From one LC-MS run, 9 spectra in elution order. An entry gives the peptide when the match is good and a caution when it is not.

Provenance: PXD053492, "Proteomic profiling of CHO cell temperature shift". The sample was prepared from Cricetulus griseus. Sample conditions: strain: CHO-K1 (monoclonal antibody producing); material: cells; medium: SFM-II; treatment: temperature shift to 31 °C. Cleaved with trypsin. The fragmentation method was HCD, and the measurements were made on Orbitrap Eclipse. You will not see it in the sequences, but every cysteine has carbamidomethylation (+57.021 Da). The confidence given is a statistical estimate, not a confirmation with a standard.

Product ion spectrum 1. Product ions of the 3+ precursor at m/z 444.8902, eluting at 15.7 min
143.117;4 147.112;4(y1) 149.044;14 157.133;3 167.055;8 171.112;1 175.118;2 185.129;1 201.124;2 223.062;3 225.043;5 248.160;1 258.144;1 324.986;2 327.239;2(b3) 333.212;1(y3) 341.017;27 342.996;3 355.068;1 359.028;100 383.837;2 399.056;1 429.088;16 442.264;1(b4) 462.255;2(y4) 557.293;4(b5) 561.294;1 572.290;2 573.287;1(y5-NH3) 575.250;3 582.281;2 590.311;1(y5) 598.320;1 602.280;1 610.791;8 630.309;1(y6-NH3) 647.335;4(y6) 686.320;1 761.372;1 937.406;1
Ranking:
  KVVDDEGQESVK	high
Chemical formula: C55H93N15O23
Order taken from the database: K1-V3, S10-V11

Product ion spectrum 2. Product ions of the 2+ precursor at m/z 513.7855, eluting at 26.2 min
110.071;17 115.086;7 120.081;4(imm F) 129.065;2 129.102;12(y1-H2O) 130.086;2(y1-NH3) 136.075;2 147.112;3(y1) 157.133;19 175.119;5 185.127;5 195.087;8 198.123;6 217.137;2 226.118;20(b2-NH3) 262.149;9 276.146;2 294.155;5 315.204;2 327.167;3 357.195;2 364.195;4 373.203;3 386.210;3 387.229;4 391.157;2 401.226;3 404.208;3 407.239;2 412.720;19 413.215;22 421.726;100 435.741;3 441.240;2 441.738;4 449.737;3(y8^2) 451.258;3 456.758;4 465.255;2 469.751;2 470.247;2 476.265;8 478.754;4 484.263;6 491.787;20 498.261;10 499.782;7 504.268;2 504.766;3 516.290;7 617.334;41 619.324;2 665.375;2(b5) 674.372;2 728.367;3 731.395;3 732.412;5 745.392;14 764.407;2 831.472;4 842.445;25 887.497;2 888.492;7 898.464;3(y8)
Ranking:
  KNFFKASGK	low

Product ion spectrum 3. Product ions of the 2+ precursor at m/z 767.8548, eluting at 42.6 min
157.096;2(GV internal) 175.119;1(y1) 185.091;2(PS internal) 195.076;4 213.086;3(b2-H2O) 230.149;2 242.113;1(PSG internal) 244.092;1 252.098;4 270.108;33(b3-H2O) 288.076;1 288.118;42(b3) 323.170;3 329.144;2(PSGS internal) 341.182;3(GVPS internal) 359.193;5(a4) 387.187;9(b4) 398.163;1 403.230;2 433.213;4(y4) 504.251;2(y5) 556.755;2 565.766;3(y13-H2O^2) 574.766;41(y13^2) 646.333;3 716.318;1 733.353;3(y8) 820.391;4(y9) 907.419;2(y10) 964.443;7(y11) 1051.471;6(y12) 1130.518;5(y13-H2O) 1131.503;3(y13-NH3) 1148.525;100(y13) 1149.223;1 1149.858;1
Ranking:
  [+42.0106]-STGVPSGSSSAAAGSNR	very high
Chemical formula: C59H99N21O27
Source protein: Vesicle-associated membrane protein 3 (Vamp3, A0A8C2MYE8)
Order taken from the database: S1-G3, S10-A12, G14-N16

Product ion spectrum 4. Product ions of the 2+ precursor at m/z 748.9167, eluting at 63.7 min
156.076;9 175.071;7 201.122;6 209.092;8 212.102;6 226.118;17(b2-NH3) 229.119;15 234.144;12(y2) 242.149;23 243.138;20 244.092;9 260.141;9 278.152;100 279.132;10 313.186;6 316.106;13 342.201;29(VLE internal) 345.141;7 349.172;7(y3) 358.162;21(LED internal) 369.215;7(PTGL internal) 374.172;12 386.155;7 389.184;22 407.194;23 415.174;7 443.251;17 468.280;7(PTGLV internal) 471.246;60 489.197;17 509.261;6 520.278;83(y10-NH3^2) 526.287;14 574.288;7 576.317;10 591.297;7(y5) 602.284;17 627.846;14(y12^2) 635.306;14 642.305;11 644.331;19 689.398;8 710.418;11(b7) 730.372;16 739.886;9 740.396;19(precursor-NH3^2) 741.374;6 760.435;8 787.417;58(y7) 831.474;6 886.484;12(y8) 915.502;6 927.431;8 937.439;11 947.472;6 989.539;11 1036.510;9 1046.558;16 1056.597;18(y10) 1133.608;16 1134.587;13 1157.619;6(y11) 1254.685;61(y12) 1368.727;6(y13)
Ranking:
  KNPTGLVPVLEDSK	very high
Chemical formula: C66H113N17O22
Order taken from the database: G5-L6, P8-V9, L10-E11, S13-K14

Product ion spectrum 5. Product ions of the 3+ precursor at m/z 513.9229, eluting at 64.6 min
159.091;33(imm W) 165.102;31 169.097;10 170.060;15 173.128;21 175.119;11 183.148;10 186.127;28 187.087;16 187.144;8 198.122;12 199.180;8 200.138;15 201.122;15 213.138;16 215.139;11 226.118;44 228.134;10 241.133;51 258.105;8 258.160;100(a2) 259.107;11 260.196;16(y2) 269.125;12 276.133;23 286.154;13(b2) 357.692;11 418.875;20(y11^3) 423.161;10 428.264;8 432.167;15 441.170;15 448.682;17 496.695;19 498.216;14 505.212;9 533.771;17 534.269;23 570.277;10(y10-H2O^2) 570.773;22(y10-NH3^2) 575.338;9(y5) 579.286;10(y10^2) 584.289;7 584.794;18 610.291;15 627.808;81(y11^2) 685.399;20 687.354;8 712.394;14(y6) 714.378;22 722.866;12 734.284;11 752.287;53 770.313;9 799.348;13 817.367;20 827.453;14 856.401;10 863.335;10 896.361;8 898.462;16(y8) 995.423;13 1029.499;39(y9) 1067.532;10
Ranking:
  WVPQMADHSEVLK	very high
Chemical formula: C69H106N18O20S
Order taken from the database: W1-V2, A6-D7, S9-V11, L12-K13

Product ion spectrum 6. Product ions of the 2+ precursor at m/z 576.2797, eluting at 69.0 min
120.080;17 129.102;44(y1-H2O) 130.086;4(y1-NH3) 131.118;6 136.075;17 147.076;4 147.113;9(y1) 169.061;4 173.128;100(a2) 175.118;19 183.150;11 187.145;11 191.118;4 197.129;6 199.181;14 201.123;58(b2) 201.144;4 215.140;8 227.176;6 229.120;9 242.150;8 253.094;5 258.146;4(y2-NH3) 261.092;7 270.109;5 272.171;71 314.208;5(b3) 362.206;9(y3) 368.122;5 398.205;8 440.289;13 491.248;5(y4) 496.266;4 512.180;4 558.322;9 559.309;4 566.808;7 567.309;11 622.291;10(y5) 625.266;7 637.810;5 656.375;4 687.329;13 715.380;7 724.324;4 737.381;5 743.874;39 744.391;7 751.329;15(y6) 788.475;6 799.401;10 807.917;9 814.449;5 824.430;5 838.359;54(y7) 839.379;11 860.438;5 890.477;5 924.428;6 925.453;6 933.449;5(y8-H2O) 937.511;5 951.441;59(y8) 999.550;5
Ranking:
  SILSEMESQK	very high
Chemical formula: C47H82N12O19S
Source protein: NOP14 nucleolar protein (Nop14, A0A8C2LPU1)
Order taken from the database: S1-I2, S8-Q9

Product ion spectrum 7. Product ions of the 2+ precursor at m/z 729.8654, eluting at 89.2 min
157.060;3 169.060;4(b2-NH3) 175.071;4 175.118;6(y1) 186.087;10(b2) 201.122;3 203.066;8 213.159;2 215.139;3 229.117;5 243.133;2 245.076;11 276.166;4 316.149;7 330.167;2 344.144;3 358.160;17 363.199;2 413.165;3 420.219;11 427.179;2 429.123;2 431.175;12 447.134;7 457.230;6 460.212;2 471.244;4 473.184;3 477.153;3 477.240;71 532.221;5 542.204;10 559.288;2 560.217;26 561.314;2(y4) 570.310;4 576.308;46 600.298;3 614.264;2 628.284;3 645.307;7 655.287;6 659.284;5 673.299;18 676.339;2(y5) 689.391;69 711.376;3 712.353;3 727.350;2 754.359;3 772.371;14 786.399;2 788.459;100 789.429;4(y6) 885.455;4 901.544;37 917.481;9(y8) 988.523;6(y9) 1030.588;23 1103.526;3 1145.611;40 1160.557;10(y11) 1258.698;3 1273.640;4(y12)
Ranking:
  GQLGDAGALDTVWR	high
Chemical formula: C63H99N19O21
Order taken from the database: G1-Q2, G4-D5, G7-A8, T11-W13

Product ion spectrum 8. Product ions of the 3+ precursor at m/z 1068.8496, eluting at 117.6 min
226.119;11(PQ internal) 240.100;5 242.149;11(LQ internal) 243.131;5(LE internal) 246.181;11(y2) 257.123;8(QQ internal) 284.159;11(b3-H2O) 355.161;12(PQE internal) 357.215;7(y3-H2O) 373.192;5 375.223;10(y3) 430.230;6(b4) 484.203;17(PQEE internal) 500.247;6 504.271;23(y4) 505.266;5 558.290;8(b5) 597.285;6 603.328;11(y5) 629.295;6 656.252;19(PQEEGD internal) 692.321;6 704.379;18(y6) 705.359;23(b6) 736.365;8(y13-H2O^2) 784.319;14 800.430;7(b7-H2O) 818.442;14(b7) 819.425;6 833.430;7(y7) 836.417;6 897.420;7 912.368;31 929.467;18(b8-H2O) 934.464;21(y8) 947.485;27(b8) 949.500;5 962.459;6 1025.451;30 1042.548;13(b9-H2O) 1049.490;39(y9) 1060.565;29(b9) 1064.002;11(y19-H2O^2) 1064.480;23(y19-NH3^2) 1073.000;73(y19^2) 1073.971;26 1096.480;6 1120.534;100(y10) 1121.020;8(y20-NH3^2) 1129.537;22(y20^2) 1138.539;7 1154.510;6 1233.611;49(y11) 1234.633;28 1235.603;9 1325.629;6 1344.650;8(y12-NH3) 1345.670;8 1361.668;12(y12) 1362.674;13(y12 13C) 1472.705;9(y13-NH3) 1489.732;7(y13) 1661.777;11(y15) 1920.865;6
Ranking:
  STLQQFLELPQEEGDQQIADTETVEEVK	very high
Chemical formula: C137H218N34O54
Source protein: Condensin complex subunit 1 (Ncapd2, A0A9J7GFE8)
Order taken from the database: S1-Q4, P10-E13, G14-D15, V27-K28

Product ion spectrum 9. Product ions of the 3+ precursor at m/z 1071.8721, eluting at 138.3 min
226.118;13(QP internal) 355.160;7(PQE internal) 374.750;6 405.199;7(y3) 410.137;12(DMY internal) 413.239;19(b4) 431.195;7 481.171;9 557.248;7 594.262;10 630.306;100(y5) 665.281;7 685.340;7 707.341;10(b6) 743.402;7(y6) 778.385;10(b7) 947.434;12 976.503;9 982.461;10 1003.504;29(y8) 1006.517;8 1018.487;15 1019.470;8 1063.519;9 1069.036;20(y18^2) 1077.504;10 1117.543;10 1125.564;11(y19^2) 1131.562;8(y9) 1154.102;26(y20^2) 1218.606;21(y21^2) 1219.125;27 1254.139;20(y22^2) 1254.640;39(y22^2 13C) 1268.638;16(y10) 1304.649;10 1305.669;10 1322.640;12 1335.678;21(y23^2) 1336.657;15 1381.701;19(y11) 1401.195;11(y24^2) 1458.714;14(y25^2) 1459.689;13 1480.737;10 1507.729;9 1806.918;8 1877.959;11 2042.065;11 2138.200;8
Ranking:
  ALIDMYAEGIADLDEIVLHQPYIPQEEK	very high
Chemical formula: C145H225N33O47S
Source protein: Glutathione S-transferase (A0A8C2QK40)
Order taken from the database: A1-I3, A11-V17, P21-Y22, P24-Q25, E26-K28